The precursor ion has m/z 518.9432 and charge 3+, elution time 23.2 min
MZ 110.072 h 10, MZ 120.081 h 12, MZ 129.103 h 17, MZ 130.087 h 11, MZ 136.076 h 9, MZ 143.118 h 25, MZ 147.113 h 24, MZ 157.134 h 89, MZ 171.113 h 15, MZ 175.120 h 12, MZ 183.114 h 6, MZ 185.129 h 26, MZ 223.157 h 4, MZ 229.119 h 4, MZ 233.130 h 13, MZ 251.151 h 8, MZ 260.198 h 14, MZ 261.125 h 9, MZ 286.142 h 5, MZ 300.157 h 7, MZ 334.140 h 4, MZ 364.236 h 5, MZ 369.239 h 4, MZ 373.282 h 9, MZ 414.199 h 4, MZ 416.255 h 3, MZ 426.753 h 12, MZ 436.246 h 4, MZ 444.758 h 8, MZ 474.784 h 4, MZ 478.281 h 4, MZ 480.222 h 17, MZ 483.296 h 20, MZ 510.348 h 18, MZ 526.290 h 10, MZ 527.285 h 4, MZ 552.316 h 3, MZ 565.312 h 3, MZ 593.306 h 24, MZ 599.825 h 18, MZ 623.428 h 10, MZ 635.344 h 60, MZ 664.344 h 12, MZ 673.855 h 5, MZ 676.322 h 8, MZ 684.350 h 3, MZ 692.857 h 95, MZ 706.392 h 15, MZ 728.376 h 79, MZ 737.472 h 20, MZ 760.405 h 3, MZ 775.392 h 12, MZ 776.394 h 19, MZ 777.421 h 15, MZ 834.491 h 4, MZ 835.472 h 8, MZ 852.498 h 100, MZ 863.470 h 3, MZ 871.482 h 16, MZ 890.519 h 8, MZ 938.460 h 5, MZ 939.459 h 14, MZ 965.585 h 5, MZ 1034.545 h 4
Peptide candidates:
1. VADAFYPRPVTYR, 98%
Elemental formula: C73H107N19O19
Theoretical neutral mass: 1553.7991 Da
Intensity explained: 31%
Backbone bonds with an ion: 7 of 12
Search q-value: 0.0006
Precursor neutral mass: 1553.808 Da
What each peak is:
  120.081 imm. F
  136.076 imm. Y
  143.118 a2
  171.113 b2
  175.120 y1
  286.142 b3
  334.140 int. DAF
  436.246 y7-17^2+
  444.758 y7^2+
  526.290 y8^2+
  599.825 y9^2+
  684.350 y11-17^2+
  692.857 y11^2+
  728.376 y12^2+
  871.482 y7-17
  1034.545 y8-17
Likely interfering peptide: ALDNLHILK (2+, m/z 518.82): y1 147.113, b2 185.129, y2 260.198, b3 300.157, y3 373.282, b4 414.199, b5 527.285, y5 623.428, b6 664.344, y6 737.472, y7 852.498, b8 890.519, y8 965.585

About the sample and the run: Organisms in this study: Nitratidesulfovibrio vulgaris str. Hildenborough and Methanococcus maripaludis S2. Experimental condition: material: whole cells; medium: CCMA medium, anaerobic, 37 °C; time: stationary phase. Proteins were digested with trypsin. Spectra from Orbitrap Exploris 480, fragmentation method HCD.